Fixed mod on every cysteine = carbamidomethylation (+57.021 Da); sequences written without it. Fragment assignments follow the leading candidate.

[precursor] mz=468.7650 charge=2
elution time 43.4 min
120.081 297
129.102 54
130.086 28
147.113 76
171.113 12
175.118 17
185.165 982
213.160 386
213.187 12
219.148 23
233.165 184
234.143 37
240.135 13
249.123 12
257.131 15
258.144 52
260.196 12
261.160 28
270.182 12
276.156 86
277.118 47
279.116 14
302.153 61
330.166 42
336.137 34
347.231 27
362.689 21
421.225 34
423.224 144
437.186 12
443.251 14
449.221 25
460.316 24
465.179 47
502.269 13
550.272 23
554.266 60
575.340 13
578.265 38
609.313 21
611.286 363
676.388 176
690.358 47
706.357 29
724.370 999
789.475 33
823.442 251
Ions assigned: 120.081 (immonium F), 129.102 (y1-H2O), 130.086 (y1-NH3), 147.113 (y1), 171.113 (internal IG), 185.165 (a2), 213.160 (b2), 249.123 (internal FE-CO), 258.144 (y2-H2O), 270.182 (internal VIG), 276.156 (y2), 277.118 (internal FE), 279.116 (internal MF), 302.153 (internal IGM), 336.137 (internal GMF), 362.689 (y6++), 423.224 (y3), 449.221 (internal IGMF), 465.179 (internal GMFE), 554.266 (y4), 611.286 (y5), 706.357 (y6-H2O), 724.370 (y6), 823.442 (y7)
Rank 1: IVIGMFEK 0.99
Mods: none; Calculated mass: 935.5150 Da; Error: +0.4 ppm; Explained intensity: 83%; Bonds covered: 7 of 7; Order not fixed by the main ion series: none

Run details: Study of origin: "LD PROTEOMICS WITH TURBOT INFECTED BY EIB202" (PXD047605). The sample was sourced from Scophthalmus maximus. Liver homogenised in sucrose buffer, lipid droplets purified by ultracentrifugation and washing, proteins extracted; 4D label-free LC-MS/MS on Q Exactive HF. Recorded for this sample: material: liver lipid droplets; time: 48 hours post-injection; treatment: PBS injection (control). The enzyme used for digestion was trypsin. MS/MS on Q Exactive HF, fragmentation by HCD.